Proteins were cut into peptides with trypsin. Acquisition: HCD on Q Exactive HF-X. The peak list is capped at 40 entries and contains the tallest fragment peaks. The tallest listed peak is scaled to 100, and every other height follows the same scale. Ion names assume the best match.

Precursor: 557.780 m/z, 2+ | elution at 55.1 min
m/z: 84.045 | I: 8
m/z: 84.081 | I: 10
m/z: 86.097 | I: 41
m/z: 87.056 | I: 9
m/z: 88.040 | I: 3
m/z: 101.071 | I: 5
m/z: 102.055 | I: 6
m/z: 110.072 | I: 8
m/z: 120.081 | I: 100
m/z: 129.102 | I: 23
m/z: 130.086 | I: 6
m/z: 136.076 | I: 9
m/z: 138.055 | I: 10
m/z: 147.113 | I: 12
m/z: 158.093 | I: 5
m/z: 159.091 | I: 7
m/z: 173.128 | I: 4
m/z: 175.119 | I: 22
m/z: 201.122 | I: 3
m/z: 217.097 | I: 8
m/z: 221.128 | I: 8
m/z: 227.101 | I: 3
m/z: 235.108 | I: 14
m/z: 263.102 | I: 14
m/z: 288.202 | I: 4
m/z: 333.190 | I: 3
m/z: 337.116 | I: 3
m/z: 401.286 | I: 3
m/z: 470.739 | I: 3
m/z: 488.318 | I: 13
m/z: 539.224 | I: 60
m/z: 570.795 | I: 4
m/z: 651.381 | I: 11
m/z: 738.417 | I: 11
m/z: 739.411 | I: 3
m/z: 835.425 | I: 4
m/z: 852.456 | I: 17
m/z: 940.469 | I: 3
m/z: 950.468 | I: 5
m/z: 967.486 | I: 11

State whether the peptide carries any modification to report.
Nope.

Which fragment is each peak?
F immonium 120.081
L/I immonium 86.097
y1 175.119
y7 852.456
a2 235.108
b2 263.102
y4 488.318
y5 651.381
y8 967.486
y6 738.417
Y immonium 136.076
N immonium 87.056
y1-NH3 158.093
internal SL-CO 173.128
y7-NH3 835.425
y2 288.202
D immonium 88.040
internal SL 201.122
y3 401.286

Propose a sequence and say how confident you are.
1) FDNSYSLLR, 0.99

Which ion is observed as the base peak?
Ion: F immonium. m/z: 120.081. Corresponds to the immonium ion of phenylalanine.

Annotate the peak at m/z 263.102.
At m/z 263.102 the ion is b2, which denotes the first 2 residues (FD), charge 1+.